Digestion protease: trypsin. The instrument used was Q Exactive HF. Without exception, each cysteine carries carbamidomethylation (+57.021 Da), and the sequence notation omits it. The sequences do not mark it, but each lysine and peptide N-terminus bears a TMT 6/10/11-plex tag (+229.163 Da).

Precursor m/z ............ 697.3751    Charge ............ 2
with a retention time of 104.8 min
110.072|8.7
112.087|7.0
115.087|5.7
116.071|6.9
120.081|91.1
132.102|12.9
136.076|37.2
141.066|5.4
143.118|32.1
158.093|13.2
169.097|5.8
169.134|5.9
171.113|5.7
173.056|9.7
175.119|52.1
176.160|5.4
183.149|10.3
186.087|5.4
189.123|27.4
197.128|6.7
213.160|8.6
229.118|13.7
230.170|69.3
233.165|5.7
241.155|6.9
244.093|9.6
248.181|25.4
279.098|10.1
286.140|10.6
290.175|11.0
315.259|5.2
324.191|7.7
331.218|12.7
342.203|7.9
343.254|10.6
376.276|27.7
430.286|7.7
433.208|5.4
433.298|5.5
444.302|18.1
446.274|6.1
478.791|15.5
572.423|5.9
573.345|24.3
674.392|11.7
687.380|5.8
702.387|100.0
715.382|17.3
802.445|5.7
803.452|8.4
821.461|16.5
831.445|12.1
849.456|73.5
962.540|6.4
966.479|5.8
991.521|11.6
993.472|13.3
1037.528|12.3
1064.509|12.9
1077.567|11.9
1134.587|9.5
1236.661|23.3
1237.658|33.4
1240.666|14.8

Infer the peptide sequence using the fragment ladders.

The uncharged mass of the precursor at m/z 697.3751 (2+) is 1392.736 Da.

b series, read from the N-terminus, beginning at a proton (1.007):
b1 331.218: +330.211 = T with the terminal +229.16
b2 444.302: +113.084 = L/I
b3 573.345: +129.043 = E
b4 702.387: +129.042 = E
b5 849.456: +147.069 = F
b6 962.540: +113.084 = L/I
b7 1077.567: +115.027 = D
b8 1134.587: +57.020 = G
Step from the final b ion to the whole peptide (MH+ - H2O): 241.15 = a gap that could be L/I + Q

These singly charged ions give only part of the sequence: TLEEFLDG[241.15 Da]. Any L could be I.

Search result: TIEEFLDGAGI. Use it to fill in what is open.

241.15: AGI, 241.143 by calculation
Peptide mass: 1392.734 Da (calculated).

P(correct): 0.99
Labelled peaks:
ion	m/z
F immonium	120.081
y1	132.102
y2-H2O	171.113
int. GAG	186.087
y2	189.123
tag ion	230.170
int. DGA	244.093
int. LDG	286.140
b1	331.218
int. FLDG	433.208
b2	444.302
b3	573.345
a4	674.392
b4	702.387
a5	821.461
b5-H2O	831.445
b5	849.456
b6	962.540
b7	1077.567
b8	1134.587